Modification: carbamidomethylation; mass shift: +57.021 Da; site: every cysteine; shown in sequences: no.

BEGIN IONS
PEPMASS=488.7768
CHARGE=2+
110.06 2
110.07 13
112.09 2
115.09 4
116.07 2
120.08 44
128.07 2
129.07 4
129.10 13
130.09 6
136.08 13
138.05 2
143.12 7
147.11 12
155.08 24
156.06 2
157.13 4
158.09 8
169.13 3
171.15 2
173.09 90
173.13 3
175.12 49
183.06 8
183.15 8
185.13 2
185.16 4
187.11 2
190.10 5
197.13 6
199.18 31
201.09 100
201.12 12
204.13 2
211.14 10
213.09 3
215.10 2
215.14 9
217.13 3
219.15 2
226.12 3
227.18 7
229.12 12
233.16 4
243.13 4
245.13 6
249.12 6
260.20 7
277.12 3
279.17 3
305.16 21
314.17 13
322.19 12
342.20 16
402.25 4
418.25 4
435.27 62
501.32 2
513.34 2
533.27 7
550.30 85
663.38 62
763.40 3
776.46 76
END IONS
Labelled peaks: y1 (175.12), y2 (322.19), y3 (435.27), y4 (550.30), y5 (663.38), y6 (776.46), b2 (201.09), b3 (314.17), y1-17 (158.09), y2-17 (305.16), y3-17 (418.25), y4-17 (533.27), a2 (173.09), internal-LI-28 (199.18), internal-ID-28 (201.12), internal-EL-28 (215.14), internal-LI (227.18), internal-ID (229.12), internal-EL (243.13), internal-LID (342.20), Imm-R-17 (112.09), Imm-F (120.08)
Suggested sequence: AELIDIFR (99%)
Mass error: +0.1 ppm
Cleavages seen: 6 of 7
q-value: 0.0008
Measured neutral mass: 975.539 Da

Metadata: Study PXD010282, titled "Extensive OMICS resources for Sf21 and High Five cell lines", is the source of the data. The study covers Spodoptera frugiperda and Trichoplusia ni. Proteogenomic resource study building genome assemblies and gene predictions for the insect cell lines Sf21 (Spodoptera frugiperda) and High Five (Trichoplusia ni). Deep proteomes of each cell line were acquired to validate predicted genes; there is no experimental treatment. Conditions of this sample: strain: Sf21; material: cells; extract: tryptic peptides, high pH reversed-phase prefractionated; method: MaxQuant Andromeda peak list, HCD FTMS. Enzyme used for proteolysis: trypsin. Fragments with a clear isotope pattern were recalculated as singly charged ions.